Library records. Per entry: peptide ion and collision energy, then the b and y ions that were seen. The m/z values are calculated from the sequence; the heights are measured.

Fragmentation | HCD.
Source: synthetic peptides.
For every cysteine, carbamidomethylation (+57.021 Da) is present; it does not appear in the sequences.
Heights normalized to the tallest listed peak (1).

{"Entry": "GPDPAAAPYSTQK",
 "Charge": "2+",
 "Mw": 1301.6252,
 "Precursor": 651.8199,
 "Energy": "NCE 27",
 "ions": [[147.113, 0.029, "y(1)"], [155.081, 0.177, "b(2)"], [270.108, 0.640, "b(3)"], [275.171, 0.024, "y(2)"], [362.187, 0.010, "y(6)++"], [367.161, 0.066, "b(4)"], [376.219, 0.038, "y(3)"], [397.706, 0.003, "y(7)++"], [433.224, 0.001, "y(8)++"], [438.198, 0.120, "b(5)"], [463.251, 0.050, "y(4)"], [468.743, 0.001, "y(9)++"], [509.235, 0.212, "b(6)"], [517.269, 1.000, "y(10)++"], [574.783, 0.023, "y(11)++"], [580.273, 0.223, "b(7)"], [623.309, 0.027, "y(12)++"], [626.314, 0.016, "y(5)"], [677.325, 0.004, "b(8)"], [723.367, 0.474, "y(6)"], [794.404, 0.275, "y(7)"], [840.389, 0.009, "b(9)"], [865.441, 0.211, "y(8)"], [927.421, 0.004, "b(10)"], [936.479, 0.106, "y(9)"], [1028.468, 0.003, "b(11)"], [1033.531, 0.342, "y(10)"], [1148.558, 0.102, "y(11)"], [1156.527, 0.005, "b(12)"]]}

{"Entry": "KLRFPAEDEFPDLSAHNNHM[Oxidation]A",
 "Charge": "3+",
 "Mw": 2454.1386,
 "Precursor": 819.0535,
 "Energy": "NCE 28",
 "ions": [[237.090, 0.237, "y(2)"], [357.227, 0.031, "b(6)++"], [370.151, 0.085, "y(6)++"], [374.149, 0.100, "y(3)"], [398.287, 0.033, "b(3)"], [405.669, 0.066, "y(7)++"], [421.748, 0.070, "b(7)++"], [449.185, 0.068, "y(8)++"], [479.261, 0.318, "b(8)++"], [488.192, 0.066, "y(4)"], [505.727, 0.284, "y(9)++"], [543.783, 0.682, "b(9)++"], [545.356, 0.045, "b(4)"], [602.235, 0.135, "y(5)"], [611.767, 1.000, "y(11)++"], [617.317, 0.823, "b(10)++"], [665.843, 0.099, "b(11)++"], [685.301, 0.224, "y(12)++"], [713.446, 0.049, "b(6)"], [723.357, 0.296, "b(12)++"], [739.294, 0.182, "y(6)"], [749.823, 0.035, "y(13)++"], [779.899, 0.151, "b(13)++"], [823.415, 0.131, "b(14)++"], [842.488, 0.100, "b(7)"], [858.933, 0.062, "b(15)++"], [897.363, 0.268, "y(8)"], [927.463, 0.098, "b(16)++"], [957.515, 0.204, "b(8)"], [984.484, 0.033, "b(17)++"], [1010.447, 0.105, "y(9)"], [1041.506, 0.106, "b(18)++"], [1086.558, 0.455, "b(9)"], [1110.035, 0.130, "b(19)++"], [1125.474, 0.095, "y(10)"], [1222.527, 0.354, "y(11)"], [1233.626, 0.492, "b(10)"], [1445.706, 0.063, "b(12)"]]}

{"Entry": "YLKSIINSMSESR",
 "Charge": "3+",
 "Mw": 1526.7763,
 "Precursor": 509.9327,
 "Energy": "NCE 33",
 "ions": [[175.119, 0.076, "y(1)"], [239.616, 0.023, "y(4)++"], [262.151, 0.324, "y(2)"], [277.155, 0.070, "b(2)"], [305.137, 0.011, "y(5)++"], [348.653, 0.006, "y(6)++"], [391.194, 0.128, "y(3)"], [405.250, 0.029, "b(3)"], [416.750, 0.013, "b(7)++"], [460.266, 0.013, "b(8)++"], [478.226, 1.000, "y(4)"], [492.282, 0.062, "b(4)"], [605.366, 0.141, "b(5)"], [609.266, 0.293, "y(5)"], [626.322, 0.072, "y(11)++"], [682.864, 0.011, "y(12)++"], [696.298, 0.317, "y(6)"], [718.450, 0.086, "b(6)"], [810.341, 0.245, "y(7)"], [832.493, 0.031, "b(7)"], [919.525, 0.041, "b(8)"], [923.425, 0.025, "y(8)"], [1036.509, 0.009, "y(9)"], [1123.541, 0.028, "y(10)"]]}

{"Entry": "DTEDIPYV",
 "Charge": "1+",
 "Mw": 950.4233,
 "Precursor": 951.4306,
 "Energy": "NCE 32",
 "ions": [[217.082, 0.177, "b(2)"], [281.150, 0.159, "y(2)"], [346.124, 0.108, "b(3)"], [378.202, 1.000, "y(3)"], [461.151, 0.537, "b(4)"], [491.286, 0.021, "y(4)"], [574.235, 0.058, "b(5)"]]}

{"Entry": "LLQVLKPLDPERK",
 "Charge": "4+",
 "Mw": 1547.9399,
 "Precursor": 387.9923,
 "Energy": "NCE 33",
 "ions": [[147.113, 0.149, "y(1)"], [227.175, 0.126, "b(2)"], [265.158, 1.000, "y(4)++"], [303.214, 0.109, "y(2)"], [322.672, 0.029, "y(5)++"], [355.234, 0.102, "b(3)"], [427.740, 0.261, "y(7)++"], [432.257, 0.245, "y(3)"], [491.788, 0.197, "y(8)++"], [529.309, 0.630, "y(4)"], [548.330, 0.050, "y(9)++"], [597.864, 0.139, "y(10)++"], [644.336, 0.142, "y(5)"], [661.893, 0.050, "y(11)++"], [757.420, 0.063, "y(6)"], [854.473, 0.460, "y(7)"], [982.568, 0.028, "y(8)"]]}

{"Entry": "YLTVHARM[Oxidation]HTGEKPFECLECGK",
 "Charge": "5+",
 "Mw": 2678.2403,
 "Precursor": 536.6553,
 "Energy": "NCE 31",
 "ions": [[147.113, 0.526, "y(1)"], [204.134, 0.173, "y(2)"], [277.155, 0.321, "b(2)"], [364.165, 0.296, "y(3)"], [383.665, 0.145, "y(6)++"], [423.199, 0.086, "y(10)+++"], [493.208, 0.318, "y(4)"], [563.285, 0.107, "b(9)++"], [606.292, 0.419, "y(5)"], [613.809, 1.000, "b(10)++"], [642.319, 0.400, "b(11)++"], [689.313, 0.276, "y(17)+++"], [727.326, 0.262, "y(12)++"], [735.000, 0.757, "y(18)+++"], [766.322, 0.377, "y(6)"], [777.850, 0.224, "y(13)++"], [895.365, 0.128, "y(7)"], [1139.486, 0.178, "y(9)"]]}

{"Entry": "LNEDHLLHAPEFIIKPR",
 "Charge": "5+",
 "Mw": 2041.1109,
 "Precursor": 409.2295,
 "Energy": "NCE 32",
 "ions": [[175.119, 0.232, "y(1)"], [200.637, 0.013, "y(3)++"], [228.134, 0.022, "b(2)"], [257.179, 0.054, "y(4)++"], [272.172, 0.609, "y(2)"], [313.721, 0.036, "y(5)++"], [333.871, 0.147, "y(8)+++"], [387.255, 0.159, "y(6)++"], [400.267, 0.573, "y(3)"], [403.236, 0.068, "y(10)+++"], [451.777, 0.051, "y(7)++"], [478.626, 0.020, "y(12)+++"], [486.749, 0.030, "b(8)++"], [500.303, 0.563, "y(8)++"], [513.351, 1.000, "y(4)"], [522.267, 0.032, "b(9)++"], [524.312, 0.027, "y(13)+++"], [535.821, 0.138, "y(9)++"], [562.654, 0.017, "y(14)+++"], [604.351, 0.059, "y(10)++"], [609.263, 0.102, "b(5)"], [626.435, 0.329, "y(5)"], [635.315, 0.093, "b(11)++"], [660.893, 0.024, "y(11)++"], [708.849, 0.014, "b(12)++"], [717.435, 0.016, "y(12)++"], [722.347, 0.126, "b(6)"], [773.503, 0.371, "y(6)"], [835.431, 0.031, "b(7)"], [902.546, 0.196, "y(7)"], [999.599, 0.242, "y(8)"], [1043.527, 0.035, "b(9)"], [1070.636, 0.036, "y(9)"]]}